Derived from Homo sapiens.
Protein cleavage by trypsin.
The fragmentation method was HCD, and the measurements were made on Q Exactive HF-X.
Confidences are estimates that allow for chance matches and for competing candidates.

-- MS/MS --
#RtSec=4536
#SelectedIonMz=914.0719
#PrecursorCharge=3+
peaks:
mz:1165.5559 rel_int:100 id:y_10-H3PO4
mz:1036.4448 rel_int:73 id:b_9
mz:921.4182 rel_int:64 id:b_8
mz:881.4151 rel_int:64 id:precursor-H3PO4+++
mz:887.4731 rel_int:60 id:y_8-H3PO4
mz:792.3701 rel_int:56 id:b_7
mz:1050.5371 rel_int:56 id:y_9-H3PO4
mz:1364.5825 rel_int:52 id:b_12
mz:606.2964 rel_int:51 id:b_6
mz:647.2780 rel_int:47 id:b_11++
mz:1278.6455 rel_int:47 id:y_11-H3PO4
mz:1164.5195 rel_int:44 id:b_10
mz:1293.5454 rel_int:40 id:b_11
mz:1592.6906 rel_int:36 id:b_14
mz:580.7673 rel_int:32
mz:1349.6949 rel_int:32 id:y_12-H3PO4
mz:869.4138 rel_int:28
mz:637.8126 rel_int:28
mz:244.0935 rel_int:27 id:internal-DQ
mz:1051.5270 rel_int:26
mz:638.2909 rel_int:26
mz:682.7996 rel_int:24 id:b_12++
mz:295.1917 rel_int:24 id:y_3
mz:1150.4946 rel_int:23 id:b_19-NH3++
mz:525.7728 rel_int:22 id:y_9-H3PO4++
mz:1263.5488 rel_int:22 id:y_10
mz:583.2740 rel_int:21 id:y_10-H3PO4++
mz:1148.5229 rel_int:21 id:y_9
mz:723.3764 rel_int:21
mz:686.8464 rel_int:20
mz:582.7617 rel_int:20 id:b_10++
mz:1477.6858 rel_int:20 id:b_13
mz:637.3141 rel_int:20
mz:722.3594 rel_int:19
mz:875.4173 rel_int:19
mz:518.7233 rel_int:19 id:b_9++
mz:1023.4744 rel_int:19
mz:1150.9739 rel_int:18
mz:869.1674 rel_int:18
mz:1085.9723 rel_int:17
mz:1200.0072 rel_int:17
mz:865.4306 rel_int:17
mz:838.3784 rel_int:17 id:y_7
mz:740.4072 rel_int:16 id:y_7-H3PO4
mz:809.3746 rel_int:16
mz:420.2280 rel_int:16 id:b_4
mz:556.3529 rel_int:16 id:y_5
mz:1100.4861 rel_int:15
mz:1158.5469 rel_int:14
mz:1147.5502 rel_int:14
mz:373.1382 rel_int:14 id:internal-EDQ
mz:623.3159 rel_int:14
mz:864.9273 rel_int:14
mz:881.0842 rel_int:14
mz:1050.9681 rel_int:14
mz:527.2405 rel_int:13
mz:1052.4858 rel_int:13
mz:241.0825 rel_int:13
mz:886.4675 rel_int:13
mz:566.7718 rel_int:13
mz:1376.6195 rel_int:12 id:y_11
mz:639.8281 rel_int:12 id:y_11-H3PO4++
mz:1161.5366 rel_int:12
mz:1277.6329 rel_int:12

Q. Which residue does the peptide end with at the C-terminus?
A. Lysine [K].

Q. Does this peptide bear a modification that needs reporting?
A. The answer is yes: a heavy SILAC label on R2, phosphorylation on S17, a SILAC label on K19 and a SILAC label on K23.

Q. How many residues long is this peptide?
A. It contains 23 residues.

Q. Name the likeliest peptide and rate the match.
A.
1. GR[+6.0201]AEGEWEDQEALDYFS[+79.9663]DK[+4.0251]ESGK[+4.0251] (almost certain, 98%)

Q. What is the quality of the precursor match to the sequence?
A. Since the calculated m/z is 914.0701, the error works out to +2.0 ppm.

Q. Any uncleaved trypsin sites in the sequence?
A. None were missed.